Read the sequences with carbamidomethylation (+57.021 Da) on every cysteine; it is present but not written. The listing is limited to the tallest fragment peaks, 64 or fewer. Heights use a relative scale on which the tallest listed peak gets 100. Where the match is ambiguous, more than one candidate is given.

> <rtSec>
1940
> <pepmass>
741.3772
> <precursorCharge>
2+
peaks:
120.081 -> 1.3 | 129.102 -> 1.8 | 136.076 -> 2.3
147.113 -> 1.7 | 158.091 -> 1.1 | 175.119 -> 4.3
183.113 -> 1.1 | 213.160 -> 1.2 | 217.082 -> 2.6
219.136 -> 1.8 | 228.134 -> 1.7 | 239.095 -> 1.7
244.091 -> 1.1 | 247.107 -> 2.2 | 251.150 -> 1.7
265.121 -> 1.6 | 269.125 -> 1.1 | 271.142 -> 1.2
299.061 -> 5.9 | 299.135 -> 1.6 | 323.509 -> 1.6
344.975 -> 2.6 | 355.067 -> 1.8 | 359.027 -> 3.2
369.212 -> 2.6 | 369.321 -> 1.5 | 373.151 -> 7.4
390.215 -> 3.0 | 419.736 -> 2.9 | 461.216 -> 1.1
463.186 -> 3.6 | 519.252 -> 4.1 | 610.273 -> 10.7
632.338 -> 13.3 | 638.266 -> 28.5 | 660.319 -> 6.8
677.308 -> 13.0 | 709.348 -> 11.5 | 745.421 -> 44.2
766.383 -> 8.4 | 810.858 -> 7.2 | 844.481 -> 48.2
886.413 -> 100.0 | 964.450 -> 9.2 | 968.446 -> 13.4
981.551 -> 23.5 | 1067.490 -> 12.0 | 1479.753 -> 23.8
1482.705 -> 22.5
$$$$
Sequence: [Gln->pyro-Glu]-QFNQHVIIETNR
Confidence: 0.99
Also possible: none close
PTMs: cyclisation to pyroglutamate on the N-terminus
Mass error: -1.6 ppm
Explained intensity: 40%
Bond coverage: 8 of 11
Source protein: Magnesium-protoporphyrin IX monomethyl ester [oxidative] cyclase 1, chloroplastic (CRD1, Q9LD46)
Species: Chlamydomonas reinhardtii
Residues whose order the peaks leave open: Q1-N3, T10-N11
Peak assignments: 120.081 (Imm-F) | 158.091 (y1-17) | 175.119 (y1) | 373.151 (b3) | 390.215 (y3) | 519.252 (y4) | 610.273 (a5) | 632.338 (y5) | 638.266 (b5) | 745.421 (y6) | 844.481 (y7) | 981.551 (y8)

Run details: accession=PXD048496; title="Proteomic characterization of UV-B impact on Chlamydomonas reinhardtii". The biological material was derived from Chlamydomonas reinhardtii. Experimental condition: material: cells, membrane-enriched pellet; treatment: control (UV-B blocked); time: 16 h; medium: High Salt Medium. The proteins had been digested by trypsin. MS/MS acquired on Q Exactive HF.